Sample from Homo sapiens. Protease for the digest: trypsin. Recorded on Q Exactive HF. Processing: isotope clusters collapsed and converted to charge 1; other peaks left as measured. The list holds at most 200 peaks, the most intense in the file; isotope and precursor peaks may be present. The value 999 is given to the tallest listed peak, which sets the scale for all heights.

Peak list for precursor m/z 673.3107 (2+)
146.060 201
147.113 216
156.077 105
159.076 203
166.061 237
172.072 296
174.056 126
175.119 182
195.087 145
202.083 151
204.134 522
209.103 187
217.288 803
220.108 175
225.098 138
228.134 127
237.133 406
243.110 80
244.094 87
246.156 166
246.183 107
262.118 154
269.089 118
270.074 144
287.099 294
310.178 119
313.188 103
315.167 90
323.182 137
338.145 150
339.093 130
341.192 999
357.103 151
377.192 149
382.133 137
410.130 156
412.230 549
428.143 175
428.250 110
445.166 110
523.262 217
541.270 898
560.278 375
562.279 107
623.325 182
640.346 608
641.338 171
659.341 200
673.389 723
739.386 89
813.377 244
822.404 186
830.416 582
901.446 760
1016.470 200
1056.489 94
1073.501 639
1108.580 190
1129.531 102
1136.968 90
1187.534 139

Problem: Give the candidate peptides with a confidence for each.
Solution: ASNGDAW[Trp->Kynurenin]VEAHGK
How sure: good

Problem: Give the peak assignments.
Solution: 147.113 [y1], 204.134 [y2], 341.192 [y3], 412.230 [y4], 541.270 [y5], 640.346 [y6], 830.416 [y7], 901.446 [y8], 1016.470 [y9], 1073.501 [y10], 1187.534 [y11], 159.076 [b2], 445.166 [b5], 323.182 [y3-H2O], 523.262 [y5-H2O], 813.377 [y7-NH3], 428.143 [b5-NH3], 172.072 [internal-NG], 195.087 [internal-HG], 202.083 [internal-SN], 209.103 [internal-AH], 244.094 [internal-GDA], 262.118 [internal-AW[Trp->Kynurenin]], 287.099 [internal-NGD], 338.145 [internal-EAH]